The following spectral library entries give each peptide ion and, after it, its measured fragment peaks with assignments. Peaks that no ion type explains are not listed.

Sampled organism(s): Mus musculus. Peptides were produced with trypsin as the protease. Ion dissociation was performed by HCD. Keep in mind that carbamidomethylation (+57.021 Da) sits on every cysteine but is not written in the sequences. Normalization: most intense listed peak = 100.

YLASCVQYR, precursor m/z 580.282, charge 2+
x 136.076; rel 44; label Imm-Y
x 158.091; rel 2; label y1-17
x 175.119; rel 6; label y1
x 249.160; rel 42; label a2
x 277.156; rel 14; label b2
x 466.241; rel 9; label y3
x 565.309; rel 8; label y4
x 725.345; rel 12; label y5
x 812.378; rel 32; label y6
x 865.404; rel 5; label y7-18
x 883.410; rel 100; label y7
x 996.490; rel 8; label y8
Confidence: 99%

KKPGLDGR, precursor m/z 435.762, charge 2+
x 175.119; rel 8; label y1
x 232.141; rel 25; label y2
x 307.667; rel 13; label y6^2
x 517.275; rel 14; label y5
x 614.328; rel 100; label y6
Confidence: 99%